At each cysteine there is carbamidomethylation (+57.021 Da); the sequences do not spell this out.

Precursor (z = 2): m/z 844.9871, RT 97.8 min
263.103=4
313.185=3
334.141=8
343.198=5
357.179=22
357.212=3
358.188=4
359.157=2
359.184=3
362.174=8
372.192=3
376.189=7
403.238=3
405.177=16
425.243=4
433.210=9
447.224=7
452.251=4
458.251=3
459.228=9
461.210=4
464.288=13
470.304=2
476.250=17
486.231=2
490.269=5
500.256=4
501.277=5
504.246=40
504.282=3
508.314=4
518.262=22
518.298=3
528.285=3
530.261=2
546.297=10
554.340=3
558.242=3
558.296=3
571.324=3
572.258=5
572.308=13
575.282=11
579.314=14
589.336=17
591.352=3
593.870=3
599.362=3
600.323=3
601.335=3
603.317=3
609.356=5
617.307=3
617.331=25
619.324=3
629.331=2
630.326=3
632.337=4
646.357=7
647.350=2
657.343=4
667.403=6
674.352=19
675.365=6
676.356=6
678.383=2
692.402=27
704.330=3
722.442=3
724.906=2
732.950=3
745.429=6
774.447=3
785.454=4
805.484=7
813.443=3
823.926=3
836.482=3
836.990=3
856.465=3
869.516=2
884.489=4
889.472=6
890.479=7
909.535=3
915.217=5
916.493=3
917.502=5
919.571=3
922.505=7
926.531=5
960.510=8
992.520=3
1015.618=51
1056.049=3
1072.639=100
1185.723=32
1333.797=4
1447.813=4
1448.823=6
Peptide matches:
#1 AAVDFLGPLIIDGFIK 99%
Mods: none
Calculated monoisotopic mass: 1687.9549 Da
Mass error: +2.8 ppm
Bonds covered: 9 of 15
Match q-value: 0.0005
Fragment matches: 263.10: int. DF, 357.18: b4, 362.17: int. VDF, 376.19: int. DFL, 433.21: int. AVDF, 464.29: y4, 476.25: a5, 486.23: b5-H2O, 504.25: b5, 508.31: y9 2+, 579.31: y5, 589.34: a6, 617.33: b6, 646.36: a7, 674.35: b7, 692.40: y6, 805.48: y7, 884.49: b9, 1015.62: y9, 1072.64: y10, 1185.72: y11, 1447.81: y13, 1448.82: y13 13C

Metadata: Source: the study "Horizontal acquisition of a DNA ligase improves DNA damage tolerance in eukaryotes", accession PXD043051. The sample is from Adineta vaga. Sample details: material: whole animal soluble protein extract. Proteins were subjected to digestion with trypsin. Data were collected on timsTOF Pro.